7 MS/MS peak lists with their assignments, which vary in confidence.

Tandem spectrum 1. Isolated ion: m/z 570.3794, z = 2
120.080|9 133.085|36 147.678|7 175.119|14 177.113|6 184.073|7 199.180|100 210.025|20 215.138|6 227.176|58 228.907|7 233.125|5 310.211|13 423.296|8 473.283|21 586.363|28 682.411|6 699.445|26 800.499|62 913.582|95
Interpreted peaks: y1 +R at 175.119, y4 +NAL at 473.283, y5 +I at 586.363, y6 +L at 699.445, y7 +T at 800.499, y8 +L at 913.582, b2 +II at 227.176, b4-18 at 423.296, a2 at 199.180, int LT at 215.138
Call: IILTLINALR
Match confidence: very strong, 99%
PTMs: none

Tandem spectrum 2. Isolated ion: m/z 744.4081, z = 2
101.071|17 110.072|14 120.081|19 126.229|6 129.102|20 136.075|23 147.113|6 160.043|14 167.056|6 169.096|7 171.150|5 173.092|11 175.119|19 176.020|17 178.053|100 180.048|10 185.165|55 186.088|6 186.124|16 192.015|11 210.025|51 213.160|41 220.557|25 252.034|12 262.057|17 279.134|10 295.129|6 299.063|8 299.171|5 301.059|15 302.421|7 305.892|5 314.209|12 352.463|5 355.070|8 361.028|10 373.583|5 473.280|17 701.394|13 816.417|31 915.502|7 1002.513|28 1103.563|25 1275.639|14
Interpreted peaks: y1 +R at 175.119, y4 +QAV at 473.280, y6 +LD at 701.394, y7 +D at 816.417, y8 +V at 915.502, y9 +S at 1002.513, y10 +T at 1103.563, y12 +TA at 1275.639, b2 +LV at 213.160, b3 +T at 314.209, a2 at 185.165, int QAV at 299.171, imm. Q at 101.071
Call: LVTATSVDLDQAVR
Match confidence: very strong, 99%
PTMs: none

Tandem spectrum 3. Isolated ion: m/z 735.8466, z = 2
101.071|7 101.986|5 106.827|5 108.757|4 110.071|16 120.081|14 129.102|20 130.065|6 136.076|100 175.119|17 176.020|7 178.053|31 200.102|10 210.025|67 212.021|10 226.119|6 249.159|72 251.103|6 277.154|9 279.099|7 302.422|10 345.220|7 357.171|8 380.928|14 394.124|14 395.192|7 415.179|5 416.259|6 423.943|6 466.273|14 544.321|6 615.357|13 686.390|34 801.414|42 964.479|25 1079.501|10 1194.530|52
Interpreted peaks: y1 +R at 175.119, y3 +GL at 345.220, y4 +A at 416.259, y5 +Q at 544.321, y6 +A at 615.357, y7 +A at 686.390, y8 +D at 801.414, y9 +Y at 964.479, y10 +D at 1079.501, y11 +D at 1194.530, b2 +LY at 277.154, a2 at 249.159, int AQ at 200.102, int YDD at 394.124, imm. Q at 101.071, imm. Y at 136.076
Call: LYDDYDAAQAGLR
Match confidence: very strong, 99%
PTMs: none

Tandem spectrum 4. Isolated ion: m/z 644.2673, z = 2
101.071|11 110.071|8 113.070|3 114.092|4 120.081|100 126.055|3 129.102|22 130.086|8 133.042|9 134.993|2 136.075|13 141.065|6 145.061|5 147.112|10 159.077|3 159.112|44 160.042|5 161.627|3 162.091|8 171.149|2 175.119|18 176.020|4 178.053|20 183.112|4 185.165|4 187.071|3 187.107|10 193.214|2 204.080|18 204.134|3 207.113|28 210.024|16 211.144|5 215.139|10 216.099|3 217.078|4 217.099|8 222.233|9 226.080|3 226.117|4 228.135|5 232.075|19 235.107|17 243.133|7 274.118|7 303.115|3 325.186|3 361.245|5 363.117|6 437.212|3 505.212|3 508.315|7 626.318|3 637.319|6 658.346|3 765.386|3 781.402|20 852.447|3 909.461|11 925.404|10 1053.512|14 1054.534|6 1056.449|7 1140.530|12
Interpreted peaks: y1 +R at 175.119, y3 +FD at 437.212, y5 +SI at 637.319, y6 +Q at 765.386, y7 +C(+57.02) at 925.404, y8 +M at 1056.449, b2 +C(+57.02)A at 232.075, b3 +M at 363.117, a1 at 133.042, a2 at 204.080, imm. Q at 101.071, imm. F at 120.081
Call: C(+57.02)AMC(+57.02)QSIFDR
Match confidence: very strong, 99%
PTMs: carbamidomethylation on C1 and carbamidomethylation on C4

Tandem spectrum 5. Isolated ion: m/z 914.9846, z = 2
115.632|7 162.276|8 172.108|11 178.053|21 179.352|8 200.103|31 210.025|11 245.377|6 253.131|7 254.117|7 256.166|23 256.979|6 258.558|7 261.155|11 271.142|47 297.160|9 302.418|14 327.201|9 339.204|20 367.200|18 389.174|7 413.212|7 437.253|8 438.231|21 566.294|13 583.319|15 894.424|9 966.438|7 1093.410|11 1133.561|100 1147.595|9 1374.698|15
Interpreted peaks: y2 +NK at 261.155, y11 at 1133.561, y14 +AGL at 1374.698, b2 +QA at 200.103, b3 +A at 271.142, b7 at 583.319, b3-18 at 253.131, b3-17 at 254.117, b4-17 at 367.200, b5-18 at 437.253, b5-17 at 438.231, b7-17 at 566.294, a2 at 172.108, int AAL at 256.166, int AALA at 327.201, int AGLP at 339.204
Call: QAALAAGLPAATGC(+57.02)TTINK
Match confidence: strong, 90%
PTMs: carbamidomethylation on C14

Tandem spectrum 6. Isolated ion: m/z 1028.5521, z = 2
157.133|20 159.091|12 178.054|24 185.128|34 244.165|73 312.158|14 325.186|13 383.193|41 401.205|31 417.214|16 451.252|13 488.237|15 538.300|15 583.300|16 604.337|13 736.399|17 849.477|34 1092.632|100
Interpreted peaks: y2 +PK at 244.165, y11 at 1092.632, b2 +AL at 185.128, b4 +ES at 401.205, y11-17^2 at 538.300, b4-18 at 383.193, b6-18 at 583.300, a2 at 157.133, int PVQ at 325.186
Call: ALESLSFSEPTPVQAAAIPK
Match confidence: weak, 60%

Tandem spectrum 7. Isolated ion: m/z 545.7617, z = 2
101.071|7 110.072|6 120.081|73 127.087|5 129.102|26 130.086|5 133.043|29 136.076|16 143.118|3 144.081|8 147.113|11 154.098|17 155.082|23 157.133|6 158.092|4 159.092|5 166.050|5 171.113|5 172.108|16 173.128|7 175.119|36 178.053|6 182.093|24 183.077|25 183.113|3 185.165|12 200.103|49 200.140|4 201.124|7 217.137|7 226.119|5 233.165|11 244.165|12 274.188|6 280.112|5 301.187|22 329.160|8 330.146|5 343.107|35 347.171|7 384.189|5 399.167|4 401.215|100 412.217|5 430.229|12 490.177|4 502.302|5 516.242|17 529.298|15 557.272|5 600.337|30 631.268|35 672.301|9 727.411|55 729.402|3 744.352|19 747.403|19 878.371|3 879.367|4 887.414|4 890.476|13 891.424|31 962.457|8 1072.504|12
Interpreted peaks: y1 +R at 175.119, y3 +PE at 401.215, y4 +D at 516.242, y5 +D at 631.268, y6 +I at 744.352, y7 +F at 891.424, y8 +A at 962.457, b2 +QA at 200.103, b3 +F at 347.171, y1-17 at 158.092, y3-17 at 384.189, b2-18 at 182.093, b2-17 at 183.077, b3-18 at 329.160, b3-17 at 330.146, b5-18 at 557.272, b6-18 at 672.301, a1 at 101.071, a2 at 172.108, imm. F at 120.081
Call: QAFIDDPER
Match confidence: very strong, 99%
PTMs: none

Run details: Digested with trypsin. Instrument used: Orbitrap Fusion. Peaks come from MaxQuant's processed lists, in which most multiply charged fragments are given as 1+.